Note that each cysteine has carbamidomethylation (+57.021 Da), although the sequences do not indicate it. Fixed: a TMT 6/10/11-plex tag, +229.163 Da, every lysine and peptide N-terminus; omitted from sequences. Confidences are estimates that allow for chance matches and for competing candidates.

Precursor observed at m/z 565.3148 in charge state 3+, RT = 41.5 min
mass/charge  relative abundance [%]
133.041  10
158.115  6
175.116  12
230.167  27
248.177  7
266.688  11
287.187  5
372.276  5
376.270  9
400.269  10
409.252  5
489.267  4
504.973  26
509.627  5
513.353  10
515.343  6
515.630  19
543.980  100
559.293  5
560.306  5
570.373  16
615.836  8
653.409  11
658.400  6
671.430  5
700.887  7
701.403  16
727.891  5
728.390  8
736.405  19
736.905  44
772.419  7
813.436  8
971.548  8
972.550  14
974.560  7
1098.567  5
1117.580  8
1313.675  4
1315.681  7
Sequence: GLLGM[+15.9949]CVGEKR
Certainty: 0.99
Calculated mass: 1692.9421 Da | Bond coverage: 8 of 10 | Protein match: Peptidyl-prolyl cis-trans isomerase FKBP9 (Fkbp9, Q9Z247)
Assigned peaks:
133.041 → Imm-C(cam)
175.116 → y1
230.167 → cleaved tag
266.688 → y2++
287.187 → b1
372.276 → a2
400.269 → b2
409.252 → y5++
489.267 → y6++
513.353 → b3
515.343 → y2-NH3
543.980 → parent-CH4SO+++
570.373 → b4
653.409 → b5-CH4SO
701.403 → y4-NH3
813.436 → b6-CH4SO
1098.567 → b9-CH4SO
1117.580 → y8-CH4SO

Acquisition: The biological source of the sample is Mus musculus. Experimental condition: run type: fraction series; material: striatum; mixed conditions: vehicle + L-dopa and sitagliptin + L-dopa; fraction: fraction 01. The peptides result from digestion with trypsin. Acquisition details: instrument Orbitrap Exploris 240, fragmentation HCD.